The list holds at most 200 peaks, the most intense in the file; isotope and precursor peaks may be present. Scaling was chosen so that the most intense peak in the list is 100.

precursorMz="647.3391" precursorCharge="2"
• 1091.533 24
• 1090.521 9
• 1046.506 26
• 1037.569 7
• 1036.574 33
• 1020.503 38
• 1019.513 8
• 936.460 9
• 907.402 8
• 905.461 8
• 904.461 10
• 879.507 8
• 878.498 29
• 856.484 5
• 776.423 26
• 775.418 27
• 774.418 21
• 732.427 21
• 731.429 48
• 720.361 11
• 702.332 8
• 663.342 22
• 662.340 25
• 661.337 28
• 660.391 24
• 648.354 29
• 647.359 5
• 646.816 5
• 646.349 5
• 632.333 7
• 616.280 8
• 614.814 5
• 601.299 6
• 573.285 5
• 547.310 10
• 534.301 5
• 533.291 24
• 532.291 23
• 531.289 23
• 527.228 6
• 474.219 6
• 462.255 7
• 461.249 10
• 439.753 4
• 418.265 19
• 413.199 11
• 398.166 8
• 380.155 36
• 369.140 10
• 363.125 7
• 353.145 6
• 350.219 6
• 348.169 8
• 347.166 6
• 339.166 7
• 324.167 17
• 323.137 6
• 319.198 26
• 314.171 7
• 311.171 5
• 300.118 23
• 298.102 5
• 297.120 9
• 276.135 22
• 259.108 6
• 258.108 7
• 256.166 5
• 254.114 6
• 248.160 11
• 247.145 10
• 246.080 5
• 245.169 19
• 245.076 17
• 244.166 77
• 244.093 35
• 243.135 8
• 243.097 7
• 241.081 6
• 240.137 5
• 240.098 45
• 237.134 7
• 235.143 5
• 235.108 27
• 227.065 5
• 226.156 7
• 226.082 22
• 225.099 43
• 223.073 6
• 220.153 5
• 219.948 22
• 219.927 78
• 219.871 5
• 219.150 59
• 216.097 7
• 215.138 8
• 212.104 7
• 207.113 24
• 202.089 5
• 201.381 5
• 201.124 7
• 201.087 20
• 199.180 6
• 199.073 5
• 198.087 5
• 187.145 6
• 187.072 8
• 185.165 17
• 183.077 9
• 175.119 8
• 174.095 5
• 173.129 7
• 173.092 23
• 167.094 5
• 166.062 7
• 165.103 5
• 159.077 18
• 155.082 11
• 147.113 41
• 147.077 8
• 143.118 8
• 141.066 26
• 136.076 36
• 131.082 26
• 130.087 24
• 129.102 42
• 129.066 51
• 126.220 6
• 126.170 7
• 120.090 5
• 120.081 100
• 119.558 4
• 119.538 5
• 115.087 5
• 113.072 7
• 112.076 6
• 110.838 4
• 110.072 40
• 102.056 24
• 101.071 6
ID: EQGTFALEVATK
Certainty: firm
Modified residues: none
Elemental formula: C57H92N14O20
Calculated mass: 1292.6612 Da
Intensity explained: 27%
Bond coverage: 9 of 11
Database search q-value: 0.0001
Precursor neutral mass: 1292.664 Da
Order not shown by the fragments: E1-Q2, G3-T4
Fragment matches: 101.071 immonium Q | 102.056 a1 | 120.081 immonium F | 129.102 y1-H2O | 130.087 y1-NH3 | 147.113 y1 | 240.098 b2-H2O | 241.081 b2-NH3 | 248.160 y2 | 258.108 b2 | 297.120 b3-H2O | 298.102 b3-NH3 | 314.171 int ALE | 319.198 y3 | 398.166 b4-H2O | 418.265 y4 | 439.753 y8(2+) | 547.310 y5 | 660.391 y6 | 731.429 y7 | 732.427 y7+i | 878.498 y8 | 879.507 y8+i | 1036.574 y10 | 1037.569 y10+i | 1046.506 b10

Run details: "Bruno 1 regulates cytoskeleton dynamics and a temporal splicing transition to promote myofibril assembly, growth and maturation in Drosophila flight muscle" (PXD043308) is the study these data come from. The origin of the sample is Drosophila melanogaster. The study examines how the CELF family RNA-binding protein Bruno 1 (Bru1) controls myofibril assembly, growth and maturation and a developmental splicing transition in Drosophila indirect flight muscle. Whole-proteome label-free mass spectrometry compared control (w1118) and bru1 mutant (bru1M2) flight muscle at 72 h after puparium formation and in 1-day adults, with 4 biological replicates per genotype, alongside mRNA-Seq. Experimental condition: material: flight muscle. Proteins were digested with trypsin. MS2 spectra: HCD, acquired on Q Exactive HF.